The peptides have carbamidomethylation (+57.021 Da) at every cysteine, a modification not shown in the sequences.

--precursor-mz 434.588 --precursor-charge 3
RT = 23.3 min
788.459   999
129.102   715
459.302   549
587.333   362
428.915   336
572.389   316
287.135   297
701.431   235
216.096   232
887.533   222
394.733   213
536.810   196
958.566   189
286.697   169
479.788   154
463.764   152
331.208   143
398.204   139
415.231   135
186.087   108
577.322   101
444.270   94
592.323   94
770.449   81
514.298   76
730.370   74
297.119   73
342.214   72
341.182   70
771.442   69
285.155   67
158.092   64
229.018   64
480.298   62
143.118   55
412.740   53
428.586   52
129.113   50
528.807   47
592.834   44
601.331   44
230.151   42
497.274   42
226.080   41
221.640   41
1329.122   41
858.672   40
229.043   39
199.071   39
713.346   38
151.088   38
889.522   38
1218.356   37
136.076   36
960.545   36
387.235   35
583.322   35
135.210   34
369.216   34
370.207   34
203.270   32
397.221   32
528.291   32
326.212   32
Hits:
- KTNAVSEIKRVG	very high, 99%
Formula: C55H100N18O18
Calculated mass: 1300.7463 Da
Matched intensity: 74%
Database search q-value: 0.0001
Protein's organism: Homo sapiens
Measured neutral mass: 1300.742 Da
Fragment matches:
  788.459 y7
  459.302 y4
  587.333 y11++
  428.915 precursor-NH3+++
  572.389 y5
  287.135 TNA internal
  701.431 y6
  216.096 TN internal
  887.533 y8
  394.733 y7++
  536.810 y10++
  958.566 y9
  286.697 y5++
  479.788 y9++
  331.208 y3
  398.204 b4-NH3
  415.231 b4
  186.087 NA internal
  444.270 y8++
  770.449 y7-H2O
  514.298 b5
  730.370 b7
  342.214 y6-H2O++
  771.442 y7-NH3
  285.155 NAV internal
  158.092 NA-CO internal
  428.586 precursor-H2O+++
  129.113 Imm-R
  601.331 b6
  230.151 b2
  497.274 b5-NH3
  221.640 y4-NH3++
  713.346 b7-NH3
  387.235 a4
  583.322 b6-H2O
  397.221 b4-H2O
  528.291 y10-NH3++

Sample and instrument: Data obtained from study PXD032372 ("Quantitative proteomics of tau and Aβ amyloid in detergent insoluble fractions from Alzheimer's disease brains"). Sampled organism(s): Homo sapiens. The sample: material: frontal cortex; clinical group: Alzheimer's disease. Proteins were subjected to digestion with Lys-N. Acquisition details: instrument Orbitrap Eclipse, fragmentation HCD.